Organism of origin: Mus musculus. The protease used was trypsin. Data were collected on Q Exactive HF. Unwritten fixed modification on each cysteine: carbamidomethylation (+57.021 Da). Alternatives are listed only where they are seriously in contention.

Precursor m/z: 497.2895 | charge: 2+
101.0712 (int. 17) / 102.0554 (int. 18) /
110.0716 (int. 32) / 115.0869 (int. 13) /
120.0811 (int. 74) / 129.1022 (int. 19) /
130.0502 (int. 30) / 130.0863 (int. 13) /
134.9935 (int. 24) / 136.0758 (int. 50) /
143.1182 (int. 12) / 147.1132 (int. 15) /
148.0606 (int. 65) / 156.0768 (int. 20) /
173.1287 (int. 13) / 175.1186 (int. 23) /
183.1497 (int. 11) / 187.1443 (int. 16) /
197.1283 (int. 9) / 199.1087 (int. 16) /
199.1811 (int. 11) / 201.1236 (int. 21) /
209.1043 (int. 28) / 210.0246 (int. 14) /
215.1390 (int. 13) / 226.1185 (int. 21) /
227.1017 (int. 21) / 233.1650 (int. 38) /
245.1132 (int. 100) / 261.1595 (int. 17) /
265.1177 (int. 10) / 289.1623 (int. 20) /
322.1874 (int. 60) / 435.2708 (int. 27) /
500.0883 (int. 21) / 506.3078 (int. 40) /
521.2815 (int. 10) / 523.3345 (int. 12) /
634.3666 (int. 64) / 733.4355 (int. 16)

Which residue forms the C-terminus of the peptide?
That is glutamate (E).

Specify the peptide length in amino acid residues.
A total of 9 residues.

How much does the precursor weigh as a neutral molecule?
That works out to 992.564 Da: (m/z − 1.00728) × 2.

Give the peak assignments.
148.0606 (y1 +E), 209.1043 (b2 +AH), 322.1874 (b3 +L), 435.2708 (b4 +L), 506.3078 (b5 +A), 634.3666 (b6 +Q), 733.4355 (b7 +V), 130.0502 (y1-H2O), 101.0712 (immonium Q), 102.0554 (immonium E), 110.0716 (immonium H)

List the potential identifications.
AHLLAQVIE
Estimated confidence: 99%
Next best: n/a

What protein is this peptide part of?
m7GpppX diphosphatase (Dcps, Q9DAR7), residues 294 to 302.

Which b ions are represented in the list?
b2, b3, b4, b5, b6 and b7.

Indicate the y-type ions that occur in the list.
y1.

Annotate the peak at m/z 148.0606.
m/z 148.0606 is identified as y1, representing the last residue (E), charge 1+.